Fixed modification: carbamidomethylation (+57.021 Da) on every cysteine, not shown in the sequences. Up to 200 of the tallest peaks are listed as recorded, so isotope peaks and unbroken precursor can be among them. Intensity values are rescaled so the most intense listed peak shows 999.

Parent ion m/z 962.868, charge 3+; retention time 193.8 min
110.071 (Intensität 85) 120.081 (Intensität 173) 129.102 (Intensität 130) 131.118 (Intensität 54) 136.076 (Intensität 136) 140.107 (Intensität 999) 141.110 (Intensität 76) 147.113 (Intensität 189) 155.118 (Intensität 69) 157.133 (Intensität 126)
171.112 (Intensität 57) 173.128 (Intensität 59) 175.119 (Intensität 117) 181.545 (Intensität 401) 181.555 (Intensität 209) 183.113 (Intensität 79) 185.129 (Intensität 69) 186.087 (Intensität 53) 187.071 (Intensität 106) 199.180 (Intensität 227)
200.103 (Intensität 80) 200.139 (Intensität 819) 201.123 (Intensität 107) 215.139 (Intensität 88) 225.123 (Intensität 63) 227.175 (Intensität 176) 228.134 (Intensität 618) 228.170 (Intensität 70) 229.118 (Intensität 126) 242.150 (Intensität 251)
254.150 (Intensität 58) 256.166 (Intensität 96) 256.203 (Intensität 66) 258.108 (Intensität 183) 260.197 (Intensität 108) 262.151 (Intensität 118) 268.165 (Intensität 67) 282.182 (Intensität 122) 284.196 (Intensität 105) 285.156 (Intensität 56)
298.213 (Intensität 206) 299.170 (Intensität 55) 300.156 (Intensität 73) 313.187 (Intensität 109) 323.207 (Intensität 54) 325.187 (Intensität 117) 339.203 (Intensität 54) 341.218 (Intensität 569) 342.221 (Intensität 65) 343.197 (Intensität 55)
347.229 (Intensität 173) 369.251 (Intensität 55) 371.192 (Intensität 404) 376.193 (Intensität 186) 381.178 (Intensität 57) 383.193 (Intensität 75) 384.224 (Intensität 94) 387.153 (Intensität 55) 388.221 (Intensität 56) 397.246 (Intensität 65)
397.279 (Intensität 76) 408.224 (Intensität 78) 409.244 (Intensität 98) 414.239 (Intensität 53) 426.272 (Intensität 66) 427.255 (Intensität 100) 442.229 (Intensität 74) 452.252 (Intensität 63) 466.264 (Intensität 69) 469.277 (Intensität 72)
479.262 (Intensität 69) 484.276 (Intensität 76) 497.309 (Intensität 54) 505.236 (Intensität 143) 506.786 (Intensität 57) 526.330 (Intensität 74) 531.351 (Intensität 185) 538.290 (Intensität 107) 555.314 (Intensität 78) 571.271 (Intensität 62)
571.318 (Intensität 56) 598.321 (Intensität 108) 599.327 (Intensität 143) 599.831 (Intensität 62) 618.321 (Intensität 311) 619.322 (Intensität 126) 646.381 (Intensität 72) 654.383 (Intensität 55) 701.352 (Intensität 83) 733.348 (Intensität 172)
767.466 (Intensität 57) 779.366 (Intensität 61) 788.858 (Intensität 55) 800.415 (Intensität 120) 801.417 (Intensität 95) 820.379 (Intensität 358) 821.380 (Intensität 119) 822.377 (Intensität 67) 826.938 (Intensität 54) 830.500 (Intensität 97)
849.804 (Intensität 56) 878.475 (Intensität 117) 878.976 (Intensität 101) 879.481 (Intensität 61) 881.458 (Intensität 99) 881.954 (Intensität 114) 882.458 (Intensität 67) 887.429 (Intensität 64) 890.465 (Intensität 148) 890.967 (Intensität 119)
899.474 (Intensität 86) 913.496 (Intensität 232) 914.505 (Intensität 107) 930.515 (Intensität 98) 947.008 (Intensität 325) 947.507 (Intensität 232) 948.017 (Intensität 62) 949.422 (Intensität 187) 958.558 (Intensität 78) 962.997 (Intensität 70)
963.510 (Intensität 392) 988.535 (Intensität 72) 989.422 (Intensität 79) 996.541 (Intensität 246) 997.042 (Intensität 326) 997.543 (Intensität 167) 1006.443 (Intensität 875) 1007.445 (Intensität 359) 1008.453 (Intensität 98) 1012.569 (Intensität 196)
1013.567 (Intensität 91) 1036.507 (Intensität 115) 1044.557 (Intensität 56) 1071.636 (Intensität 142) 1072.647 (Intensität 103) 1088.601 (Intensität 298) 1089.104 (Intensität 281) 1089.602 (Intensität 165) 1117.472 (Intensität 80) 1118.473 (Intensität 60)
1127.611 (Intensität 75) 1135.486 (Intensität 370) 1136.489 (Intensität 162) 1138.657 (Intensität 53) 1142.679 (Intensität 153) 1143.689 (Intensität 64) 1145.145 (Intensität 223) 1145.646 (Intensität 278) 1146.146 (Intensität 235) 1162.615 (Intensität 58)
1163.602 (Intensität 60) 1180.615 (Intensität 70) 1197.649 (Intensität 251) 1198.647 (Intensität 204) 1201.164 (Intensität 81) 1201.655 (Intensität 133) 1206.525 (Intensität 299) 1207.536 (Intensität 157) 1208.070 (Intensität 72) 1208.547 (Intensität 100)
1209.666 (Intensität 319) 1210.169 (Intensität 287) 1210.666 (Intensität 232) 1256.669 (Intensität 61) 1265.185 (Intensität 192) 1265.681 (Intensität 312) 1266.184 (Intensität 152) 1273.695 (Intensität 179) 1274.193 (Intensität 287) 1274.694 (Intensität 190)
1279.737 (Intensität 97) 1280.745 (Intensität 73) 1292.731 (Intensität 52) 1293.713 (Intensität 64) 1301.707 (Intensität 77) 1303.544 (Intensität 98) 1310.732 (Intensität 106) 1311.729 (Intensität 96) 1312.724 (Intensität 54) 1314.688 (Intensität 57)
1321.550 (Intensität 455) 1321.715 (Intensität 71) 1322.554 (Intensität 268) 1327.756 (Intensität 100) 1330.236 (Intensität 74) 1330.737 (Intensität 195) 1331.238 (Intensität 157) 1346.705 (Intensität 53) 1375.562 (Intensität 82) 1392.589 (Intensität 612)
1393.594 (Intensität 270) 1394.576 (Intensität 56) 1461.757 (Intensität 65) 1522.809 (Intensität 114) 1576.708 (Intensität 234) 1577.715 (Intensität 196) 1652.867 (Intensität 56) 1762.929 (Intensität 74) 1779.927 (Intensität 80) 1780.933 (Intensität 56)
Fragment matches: 110.071 is imm. H; 129.102 is y1-H2O; 147.113 is y1; 200.139 is a2; 228.134 is b2; 260.197 is y2; 300.156 is DAL internal; 313.187 is ALQ internal; 323.207 is b3-H2O; 341.218 is b3; 342.221 is b3 isotope; 347.229 is y3; 371.192 is LQE internal; 397.279 is LK(+56.03)V internal; 409.244 is ELK(+56.03)-H2O internal; 426.272 is LQK(+56.03) internal; 427.255 is ELK(+56.03) internal; 452.252 is b4-NH3; 469.277 is b4; 484.276 is LLQE internal; 497.309 is ALQK(+56.03) internal; 531.351 is y5; 555.314 is QELK(+56.03) internal; 598.321 is b5; 646.381 is y6; 830.500 is y7; 881.458 is y15-H2O++; 881.954 is y15-H2O++ isotope; 882.458 is y15-H2O++ 2nd isotope; 890.465 is y15++; 890.967 is y15++ isotope; 899.474 is b15-H2O++; 947.008 is y16++; 947.507 is y16++ isotope; 948.017 is y16++ 2nd isotope; 958.558 is y8; 996.541 is y17++; 997.042 is y17++ isotope; 997.543 is y17++ 2nd isotope; 1071.636 is y9; 1072.647 is y9 isotope; 1088.601 is y18++; 1089.104 is y18++ isotope; 1089.602 is y18++ 2nd isotope; 1142.679 is y10; 1143.689 is y10 isotope; 1145.145 is y19++; 1145.646 is y19++ isotope; 1146.146 is y19++ 2nd isotope; 1209.666 is y20++; 1210.169 is y20++ isotope; 1210.666 is y20++ 2nd isotope; 1265.185 is y21-NH3++; 1265.681 is y21-NH3++ isotope; 1266.184 is y21-NH3++ 2nd isotope; 1273.695 is y21++; 1274.193 is y21++ isotope; 1274.694 is y21++ 2nd isotope; 1279.737 is y11; 1280.745 is y11 isotope; 1321.715 is y22-NH3++; 1330.236 is y22++; 1330.737 is y22++ isotope; 1331.238 is y22++ 2nd isotope; 1779.927 is y15; 1780.933 is y15 isotope
Peptide call: NLLQELK(+56.03)VIQENEHALQK(+56.03)DALSIK
Confidence: highly likely
Alternatives: -
Modified residues: propionylation on K7 and propionylation on K18
Explained intensity: 39%
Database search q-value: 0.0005
Protein: Structural maintenance of chromosomes protein 4 (SMC4, Q9NTJ3)
Position in protein: 992-1015
Organism: Homo sapiens
Order not fixed by the main ion series: N1-L2, Q10-E13, A20-L21

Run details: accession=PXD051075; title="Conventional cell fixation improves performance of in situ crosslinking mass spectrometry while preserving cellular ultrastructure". Species in the dataset: Escherichia coli and Homo sapiens. Digest: trypsin. The instrument in this experiment was Orbitrap Eclipse; ions were fragmented by HCD.